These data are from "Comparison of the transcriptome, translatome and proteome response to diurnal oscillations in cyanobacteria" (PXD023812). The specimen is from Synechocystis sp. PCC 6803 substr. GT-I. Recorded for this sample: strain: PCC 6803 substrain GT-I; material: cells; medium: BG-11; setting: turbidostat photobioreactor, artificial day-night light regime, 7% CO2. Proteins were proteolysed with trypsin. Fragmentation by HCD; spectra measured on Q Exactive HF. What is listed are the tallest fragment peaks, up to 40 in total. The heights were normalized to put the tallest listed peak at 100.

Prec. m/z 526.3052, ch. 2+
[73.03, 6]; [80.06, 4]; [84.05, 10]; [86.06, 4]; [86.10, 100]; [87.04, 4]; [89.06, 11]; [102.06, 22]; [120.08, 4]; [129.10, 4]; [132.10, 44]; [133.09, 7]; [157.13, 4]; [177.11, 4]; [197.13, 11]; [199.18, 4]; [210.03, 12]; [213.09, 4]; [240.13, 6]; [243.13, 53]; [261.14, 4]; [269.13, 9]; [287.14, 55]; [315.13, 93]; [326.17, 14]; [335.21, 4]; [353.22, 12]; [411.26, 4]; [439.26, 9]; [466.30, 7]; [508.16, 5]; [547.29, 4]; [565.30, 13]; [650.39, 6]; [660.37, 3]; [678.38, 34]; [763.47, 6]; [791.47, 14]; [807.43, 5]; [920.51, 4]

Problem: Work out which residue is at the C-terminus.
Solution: Leucine or isoleucine (L/I)

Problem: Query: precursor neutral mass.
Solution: The m/z less the proton mass (1.00728), all multiplied by 2, is 1050.596 Da.

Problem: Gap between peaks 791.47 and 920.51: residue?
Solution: Here the gap is 129.04, a match for glutamate (E) with its residue mass of 129.04.

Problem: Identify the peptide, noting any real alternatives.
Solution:
#1 [Gln->pyro-Glu]-QKLPDLLEL (almost certain, 99%)

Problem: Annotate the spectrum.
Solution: 84.05: a_1 | 86.10: Imm-L/I | 102.06: Imm-E | 132.10: y_1 | 213.09: internal PD | 240.13: b_2 | 243.13: y_2-H2O | 261.14: y_2 | 326.17: internal LPD | 335.21: b_3-H2O | 353.22: b_3 | 439.26: internal LPDL | 547.29: b_5-H2O | 565.30: b_5 | 650.39: a_6 | 660.37: b_6-H2O | 678.38: b_6 | 763.47: a_7 | 791.47: b_7 | 920.51: b_8